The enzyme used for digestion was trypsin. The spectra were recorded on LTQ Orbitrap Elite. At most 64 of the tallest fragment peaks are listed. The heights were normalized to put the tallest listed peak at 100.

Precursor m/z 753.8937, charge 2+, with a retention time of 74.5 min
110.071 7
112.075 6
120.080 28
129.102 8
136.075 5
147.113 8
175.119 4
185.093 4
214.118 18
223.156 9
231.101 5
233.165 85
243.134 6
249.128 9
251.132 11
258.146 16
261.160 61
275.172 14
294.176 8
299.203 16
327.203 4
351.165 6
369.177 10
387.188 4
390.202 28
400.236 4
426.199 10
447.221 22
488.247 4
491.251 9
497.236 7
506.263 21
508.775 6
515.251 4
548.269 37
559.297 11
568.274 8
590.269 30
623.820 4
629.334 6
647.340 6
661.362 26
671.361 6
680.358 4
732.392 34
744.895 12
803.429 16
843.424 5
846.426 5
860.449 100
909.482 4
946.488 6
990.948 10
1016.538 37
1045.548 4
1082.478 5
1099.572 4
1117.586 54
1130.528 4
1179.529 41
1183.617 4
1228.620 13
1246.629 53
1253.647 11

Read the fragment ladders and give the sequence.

The neutral mass is 1505.773 Da for the 2+ precursor at m/z 753.8937.

Series: y; read from: C-terminus; start: water plus a proton (19.018):
y1 147.113: +128.095 = K
y2 275.172: +128.059 = Q
y4 447.221: +172.049 = a gap that fits D + G (order open)
y5 548.269: +101.048 = T
y7 732.392: +184.123 = a gap that fits A + L/I (order open)
y8 803.429: +71.037 = A
y9 860.449: +57.020 = G
y ion 1016.538: +156.089 = a gap that fits R, or G + V (order open)
y ion 1246.629: +230.091 = a gap that fits E + T, or M + V (order open)
MH+ exceeds the last y ion by 260.15, corresponding to a gap that fits F + L/I (order open)

From a start of one proton (1.007), the b ions read from the N-terminal end:
b2 261.160: +260.153 = a gap that fits F + L/I (order open)
b3 390.202: +129.042 = E
b4 491.251: +101.049 = T
b ion 647.340: +156.089 = a gap that fits R, or G + V (order open)
b ion 846.426: +199.086 = a gap that fits A + Q (order open)
b ion 1117.586: +271.160 = residues not identified by this step
From the last b ion up to MH+ less water: 371.18 = residues not identified by this step

b 846.426 plus y 732.392 differs from the neutral mass plus two protons by 71.03 = A
b 846.426 plus y 548.269 differs from the neutral mass plus two protons by 113.09 = L/I
b 1117.586 plus y 447.221 differs from the neutral mass plus two protons by 57.02 = G
b 1117.586 plus y 275.172 differs from the neutral mass plus two protons by 115.03 = D

So far the sequence reads <260.153>ET<156.089>GAALTGDQK, with masses in place of the unread parts. Leu and Ile weigh the same, so both are written L.

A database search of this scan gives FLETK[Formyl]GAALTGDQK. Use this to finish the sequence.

- FL: calculated 260.152, observed 260.153
- K[Formyl]: calculated 156.090, observed 156.089
Peptide mass: 1505.773 Da (calculated).

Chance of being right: 0.90
Fragment ions:
120.080 imm. F
129.102 y1-H2O
147.113 y1
214.118 K[Formyl]G internal
233.165 a2
243.134 LE internal
258.146 y2-NH3
261.160 b2
275.172 y2
369.177 ETK[Formyl]-H2O internal
387.188 ETK[Formyl] internal
390.202 b3
447.221 y4
491.251 b4
508.775 y10 2+
548.269 y5
559.297 b11 2+
623.820 y12 2+
629.334 b5-H2O
647.340 b5
671.361 y13-H2O 2+
680.358 y13 2+
732.392 y7
744.895 p-H2O 2+
803.429 y8
843.424 y9-NH3
846.426 b8
860.449 y9
1016.538 y10
1099.572 b11-H2O
1117.586 b11
1228.620 y12-H2O
1246.629 y12